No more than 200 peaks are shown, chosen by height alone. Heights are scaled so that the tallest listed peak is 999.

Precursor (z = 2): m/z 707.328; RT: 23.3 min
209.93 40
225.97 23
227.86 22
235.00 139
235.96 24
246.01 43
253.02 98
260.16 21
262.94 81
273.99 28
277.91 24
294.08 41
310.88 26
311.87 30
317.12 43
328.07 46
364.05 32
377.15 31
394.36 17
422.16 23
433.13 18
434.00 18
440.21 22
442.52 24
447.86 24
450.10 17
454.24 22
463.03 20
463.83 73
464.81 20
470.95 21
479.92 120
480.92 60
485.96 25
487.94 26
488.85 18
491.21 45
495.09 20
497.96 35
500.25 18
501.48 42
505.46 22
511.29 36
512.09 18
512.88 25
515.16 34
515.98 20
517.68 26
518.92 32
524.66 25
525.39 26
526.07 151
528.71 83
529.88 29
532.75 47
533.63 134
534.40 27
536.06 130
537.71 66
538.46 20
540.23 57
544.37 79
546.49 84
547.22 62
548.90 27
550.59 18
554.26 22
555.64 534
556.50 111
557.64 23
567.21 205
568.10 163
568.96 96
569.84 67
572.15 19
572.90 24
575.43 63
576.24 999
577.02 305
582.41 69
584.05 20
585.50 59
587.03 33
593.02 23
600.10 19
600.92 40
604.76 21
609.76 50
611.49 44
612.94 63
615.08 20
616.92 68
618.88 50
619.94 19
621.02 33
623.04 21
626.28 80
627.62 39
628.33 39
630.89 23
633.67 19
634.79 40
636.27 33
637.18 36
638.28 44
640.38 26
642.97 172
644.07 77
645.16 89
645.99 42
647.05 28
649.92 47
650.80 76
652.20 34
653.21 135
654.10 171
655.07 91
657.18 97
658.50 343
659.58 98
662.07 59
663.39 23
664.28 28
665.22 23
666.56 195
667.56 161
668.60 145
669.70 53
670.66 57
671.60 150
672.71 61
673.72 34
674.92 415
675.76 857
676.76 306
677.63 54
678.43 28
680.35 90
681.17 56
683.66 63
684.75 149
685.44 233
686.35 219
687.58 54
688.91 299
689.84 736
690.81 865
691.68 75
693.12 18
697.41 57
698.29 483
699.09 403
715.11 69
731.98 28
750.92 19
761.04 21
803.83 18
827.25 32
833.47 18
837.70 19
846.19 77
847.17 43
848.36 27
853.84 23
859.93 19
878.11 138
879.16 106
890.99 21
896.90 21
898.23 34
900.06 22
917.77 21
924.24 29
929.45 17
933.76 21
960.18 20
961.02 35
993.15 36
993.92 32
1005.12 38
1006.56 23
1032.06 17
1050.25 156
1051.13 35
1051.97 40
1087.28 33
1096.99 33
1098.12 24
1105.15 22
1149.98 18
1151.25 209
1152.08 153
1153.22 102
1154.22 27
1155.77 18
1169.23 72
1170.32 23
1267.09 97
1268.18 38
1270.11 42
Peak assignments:
246.01 y2 +VK
317.12 y3 +A
454.24 y4 +H
878.11 y8
1050.25 y10 +GD
1151.25 y11 +T
576.24 y11^2+
262.94 b2 +YV
364.05 b3 +T
536.06 b5 +GD
846.19 b7 +YM[+15.9949]
235.00 a2
698.29 p-18^2+
847.17 b7 13C
1051.13 y10 13C
1152.08 y11 13C
Match: YVTGDYM[+15.9949]GGHAVK
P(correct): 0.99
PTMs: oxidation on M7 | Chemical formula: C62H92N16O20S | Explained intensity: 17% | Cleavages seen: 7 of 12 | Neutral mass: 1412.641 Da | Order taken from the database: Y1-V2, G4-D5, Y6-M7, V12-K13

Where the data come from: Protease: trypsin. Fragmentation was done with CID. Fragment m/z values are accurate only to about 0.5.